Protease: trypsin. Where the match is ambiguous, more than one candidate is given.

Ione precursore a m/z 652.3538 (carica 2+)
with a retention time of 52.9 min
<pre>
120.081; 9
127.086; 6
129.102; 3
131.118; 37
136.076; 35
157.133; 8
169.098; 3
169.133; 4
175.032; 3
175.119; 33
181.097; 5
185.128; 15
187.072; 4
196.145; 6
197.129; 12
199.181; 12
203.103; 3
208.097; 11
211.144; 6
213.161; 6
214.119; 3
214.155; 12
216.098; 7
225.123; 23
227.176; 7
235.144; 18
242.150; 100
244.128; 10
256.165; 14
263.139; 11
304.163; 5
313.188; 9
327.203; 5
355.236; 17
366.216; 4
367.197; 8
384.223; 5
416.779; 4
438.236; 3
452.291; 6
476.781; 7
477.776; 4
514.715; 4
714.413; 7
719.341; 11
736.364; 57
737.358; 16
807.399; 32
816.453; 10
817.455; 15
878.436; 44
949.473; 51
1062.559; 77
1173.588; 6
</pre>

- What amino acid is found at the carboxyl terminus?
  It is arginine (R).

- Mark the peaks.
  136.076 (imm Y), 157.133 (internal-LA-CO), 169.098 (internal-AP), 175.119 (y(1)), 185.128 (internal-LA), 214.119 (internal-AAA), 214.155 (a(2)), 225.123 (b(2)-NH3), 242.150 (b(2)), 256.165 (internal-LAA), 304.163 (y(2)), 313.188 (internal-QLA), 327.203 (internal-LAAA), 355.236 (b(3)), 384.223 (internal-QLAA), 719.341 (y(6)-NH3), 736.364 (y(6)), 807.399 (y(7)), 878.436 (y(8)), 949.473 (y(9)), 1062.559 (y(10)), 1173.588 (y(11)-NH3)

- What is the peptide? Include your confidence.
  LQLAAAPTAYER [0.99]

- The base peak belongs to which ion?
  mz=242.150; ion=b(2); description=the first 2 residues (LQ), charge 1+

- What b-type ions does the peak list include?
  b2 and b3.